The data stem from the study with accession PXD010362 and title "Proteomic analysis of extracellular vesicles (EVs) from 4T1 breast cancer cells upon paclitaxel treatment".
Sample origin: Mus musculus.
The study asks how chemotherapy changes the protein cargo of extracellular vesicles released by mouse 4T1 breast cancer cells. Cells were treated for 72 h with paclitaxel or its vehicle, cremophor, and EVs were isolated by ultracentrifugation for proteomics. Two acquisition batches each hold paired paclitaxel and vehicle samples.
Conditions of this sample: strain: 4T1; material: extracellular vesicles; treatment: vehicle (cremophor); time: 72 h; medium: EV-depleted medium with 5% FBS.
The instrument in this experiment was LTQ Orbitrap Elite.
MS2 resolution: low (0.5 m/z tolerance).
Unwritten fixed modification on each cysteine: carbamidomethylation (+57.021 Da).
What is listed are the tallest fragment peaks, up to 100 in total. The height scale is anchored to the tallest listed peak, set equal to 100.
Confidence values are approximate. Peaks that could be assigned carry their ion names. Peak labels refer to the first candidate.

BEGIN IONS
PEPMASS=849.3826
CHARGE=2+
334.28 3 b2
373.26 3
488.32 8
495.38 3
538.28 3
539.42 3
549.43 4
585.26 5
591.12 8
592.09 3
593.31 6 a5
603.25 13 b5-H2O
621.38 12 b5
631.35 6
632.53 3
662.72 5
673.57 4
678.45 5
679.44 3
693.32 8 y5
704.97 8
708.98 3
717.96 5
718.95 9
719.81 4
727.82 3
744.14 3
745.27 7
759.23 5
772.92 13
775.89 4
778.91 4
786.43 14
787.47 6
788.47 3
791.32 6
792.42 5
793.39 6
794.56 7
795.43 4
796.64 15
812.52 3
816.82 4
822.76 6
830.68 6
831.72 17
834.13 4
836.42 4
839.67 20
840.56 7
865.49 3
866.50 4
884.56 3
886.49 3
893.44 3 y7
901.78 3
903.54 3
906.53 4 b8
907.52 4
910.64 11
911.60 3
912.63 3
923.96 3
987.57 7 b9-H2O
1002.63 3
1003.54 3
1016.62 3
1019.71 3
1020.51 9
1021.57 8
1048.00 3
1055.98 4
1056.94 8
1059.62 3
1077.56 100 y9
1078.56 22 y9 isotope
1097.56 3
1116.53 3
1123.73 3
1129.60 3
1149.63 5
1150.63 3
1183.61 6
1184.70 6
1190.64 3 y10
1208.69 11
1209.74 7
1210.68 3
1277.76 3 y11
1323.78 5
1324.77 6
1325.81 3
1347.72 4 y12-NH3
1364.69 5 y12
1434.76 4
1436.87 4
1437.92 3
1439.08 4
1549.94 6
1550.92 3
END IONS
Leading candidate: FWSSLPSTVCNDER
Chance of being right: 99%
PTMs: only the fixed ones
Theoretical neutral mass: 1696.7515 Da
Error: -0.5 ppm
Intensity explained: 30%
Bonds covered: 7 of 13
Protein: Glypican-4 (Gpc4, P51655)
Protein positions: 399-412
Organism: Mus musculus
Residues the ladder does not order: F1-W2, P6-S7, C10-R14